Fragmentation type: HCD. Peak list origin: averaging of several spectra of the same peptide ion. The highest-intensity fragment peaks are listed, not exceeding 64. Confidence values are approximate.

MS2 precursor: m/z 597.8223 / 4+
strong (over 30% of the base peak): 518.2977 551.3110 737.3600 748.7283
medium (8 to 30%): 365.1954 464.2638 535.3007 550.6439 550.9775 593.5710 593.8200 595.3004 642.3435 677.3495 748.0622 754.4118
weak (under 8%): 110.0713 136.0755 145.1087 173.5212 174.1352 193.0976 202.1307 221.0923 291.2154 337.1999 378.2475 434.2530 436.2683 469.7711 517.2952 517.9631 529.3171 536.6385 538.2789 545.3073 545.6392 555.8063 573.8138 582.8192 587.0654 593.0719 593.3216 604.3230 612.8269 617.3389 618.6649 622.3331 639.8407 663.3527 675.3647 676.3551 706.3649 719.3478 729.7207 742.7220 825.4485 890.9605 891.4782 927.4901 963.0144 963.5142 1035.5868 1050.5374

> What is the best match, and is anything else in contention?
[iTRAQ4plex]-GYVASDTK[iTRAQ4plex]NEPAK[iTRAQ4plex]GC[Carbamidomethyl]SK[iTRAQ4plex]
Reliability: near certain
Alternative assignments: none

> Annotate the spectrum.
551.3110 -> y11^3+, 518.2977 -> y7^2+, 737.3600 -> b6, 464.2638 -> b3, 365.1954 -> b2, 593.5710 -> parent-17^4+, 595.3004 -> y4, 677.3495 -> b10^2+, 593.8200 -> parent-17^4+ 13C, 535.3007 -> b4, 642.3435 -> y14^3+, 378.2475 -> y2, 639.8407 -> y9^2+, 675.3647 -> y15^3+, 593.3216 -> parent-18^4+, 291.2154 -> y1, 202.1307 -> b1, 582.8192 -> y8^2+, 436.2683 -> a3, 434.2530 -> y5^2+, 145.1087 -> cleaved tag, 729.7207 -> y16^3+, 963.5142 -> y14^2+ 13C, 612.8269 -> b9^2+, 517.2952 -> b4-18, 573.8138 -> y8-18^2+, 337.1999 -> a2, 555.8063 -> b8^2+, 617.3389 -> internal-TK[iTRAQ4plex]NE, 719.3478 -> b6-18, 174.1352 -> a1, 136.0755 -> imm(Y), 622.3331 -> b5, 963.0144 -> y14^2+, 1035.5868 -> y7, 469.7711 -> y6^2+, 538.2789 -> y3, 618.6649 -> y13^3+, 604.3230 -> b5-18, 927.4901 -> y13^2+